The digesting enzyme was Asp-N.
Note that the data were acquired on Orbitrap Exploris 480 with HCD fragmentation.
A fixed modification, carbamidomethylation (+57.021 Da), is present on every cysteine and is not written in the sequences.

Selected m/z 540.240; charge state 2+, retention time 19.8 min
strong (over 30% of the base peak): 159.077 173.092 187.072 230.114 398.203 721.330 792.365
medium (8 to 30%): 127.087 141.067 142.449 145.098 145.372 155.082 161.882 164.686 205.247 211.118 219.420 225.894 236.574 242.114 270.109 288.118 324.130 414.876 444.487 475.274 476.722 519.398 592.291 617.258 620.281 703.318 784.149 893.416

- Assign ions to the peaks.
  173.092 y2+ +PG, 230.114 y3+ +G, 398.203 y5+ +PA, 592.291 y7+ +GH, 721.330 y8+ +E, 792.365 y9+ +A, 893.416 y10+ +T, 187.072 b2+ +DA, 288.118 b3+ +T, 155.082 y2-H2O+, 703.318 y8-H2O+, 270.109 b3-H2O+, 159.077 a2+, 324.130 internal EGH

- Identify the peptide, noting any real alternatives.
  DATAEGHPAGPG
ID confidence: 99%
Also possible: n/a

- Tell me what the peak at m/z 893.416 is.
  The peak at m/z 893.416 belongs to y10+, i.e. the last 10 residues (TAEGHPAGPG), charge 1+.

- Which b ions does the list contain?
  b2 and b3.

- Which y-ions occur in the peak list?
  y2, y3, y5, y7, y8, y9 and y10.